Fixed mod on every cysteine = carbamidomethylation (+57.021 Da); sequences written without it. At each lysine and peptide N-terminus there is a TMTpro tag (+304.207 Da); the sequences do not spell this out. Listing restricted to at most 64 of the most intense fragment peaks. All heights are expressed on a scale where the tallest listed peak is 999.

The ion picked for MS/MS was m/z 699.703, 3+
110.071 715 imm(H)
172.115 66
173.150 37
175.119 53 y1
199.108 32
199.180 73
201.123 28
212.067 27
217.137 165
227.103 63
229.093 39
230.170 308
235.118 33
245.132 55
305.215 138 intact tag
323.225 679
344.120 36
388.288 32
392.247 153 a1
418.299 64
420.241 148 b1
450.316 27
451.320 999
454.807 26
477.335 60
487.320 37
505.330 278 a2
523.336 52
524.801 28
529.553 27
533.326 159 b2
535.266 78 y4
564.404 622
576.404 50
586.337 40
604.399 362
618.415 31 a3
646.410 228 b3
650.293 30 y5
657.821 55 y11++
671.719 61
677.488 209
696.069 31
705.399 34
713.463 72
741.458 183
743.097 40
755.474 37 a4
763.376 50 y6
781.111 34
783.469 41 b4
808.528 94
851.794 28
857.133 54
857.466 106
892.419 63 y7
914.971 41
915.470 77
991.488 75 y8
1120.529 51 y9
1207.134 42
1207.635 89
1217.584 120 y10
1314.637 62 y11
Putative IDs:
1. DILHPPEVELDVTCR, probability 99%
Explained intensity: 33%
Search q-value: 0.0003
Species: Homo sapiens
Order taken from the database: V12-C14

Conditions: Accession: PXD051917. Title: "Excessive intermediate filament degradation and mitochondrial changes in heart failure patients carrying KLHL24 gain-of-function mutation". The analysed material came from Homo sapiens. Proteins were proteolysed with trypsin. Fragmentation was carried out by HCD, with Orbitrap Exploris 480 as the instrument.